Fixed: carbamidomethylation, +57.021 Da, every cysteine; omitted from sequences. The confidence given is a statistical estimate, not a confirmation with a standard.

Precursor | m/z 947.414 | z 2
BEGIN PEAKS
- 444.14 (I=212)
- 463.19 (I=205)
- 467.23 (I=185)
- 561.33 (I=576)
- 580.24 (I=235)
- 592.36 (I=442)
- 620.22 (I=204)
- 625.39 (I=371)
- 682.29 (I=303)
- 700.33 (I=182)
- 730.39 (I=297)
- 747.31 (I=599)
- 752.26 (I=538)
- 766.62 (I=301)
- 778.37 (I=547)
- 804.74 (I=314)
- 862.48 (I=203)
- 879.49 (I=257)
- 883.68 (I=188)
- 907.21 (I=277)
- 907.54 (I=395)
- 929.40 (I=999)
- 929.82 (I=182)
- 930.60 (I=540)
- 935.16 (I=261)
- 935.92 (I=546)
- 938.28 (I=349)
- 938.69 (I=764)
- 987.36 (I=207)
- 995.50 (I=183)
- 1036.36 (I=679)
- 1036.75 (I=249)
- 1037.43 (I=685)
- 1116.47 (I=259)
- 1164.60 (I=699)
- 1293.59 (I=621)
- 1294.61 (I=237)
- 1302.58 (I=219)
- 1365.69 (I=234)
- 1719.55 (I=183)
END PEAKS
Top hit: VADDEAEKEEWSQMAR
Confidence: high, 99%
Modified residues: none; Elemental formula: C78H120N22O31S; Monoisotopic mass: 1892.8211 Da; Matched intensity: 45%; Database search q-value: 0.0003; Source protein: Uncharacterized protein (AB1Y20_001248, A0AB34JUX8)
Peak assignments: 592.36 is y(5); 778.37 is y(6) +W; 907.54 is y(7) +E; 1036.36 is y(8) +E; 1164.60 is y(9) +K; 1293.59 is y(10) +E; 747.31 is y(12)++ +EA; 804.74 is y(13)++ +D; 862.48 is y(14)++ +D; 730.39 is b(7); 987.36 is b(9) +KE; 1116.47 is b(10) +E; 1302.58 is b(11) +W; 1719.55 is b(15); 938.69 is prec-H2O++; 1294.61 is y(10) isotope

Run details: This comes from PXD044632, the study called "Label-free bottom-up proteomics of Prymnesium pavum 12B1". Organism(s): Prymnesium parvum. Recorded for this sample: strain: 12B1; material: lyophilized cell pellet; extract: tryptic peptides (urea/SDS lysate). Protease for the digest: trypsin. The peptide ions were fragmented by CID; the mass spectrometer was Orbitrap Fusion. Fragment m/z values are accurate only to about 0.5.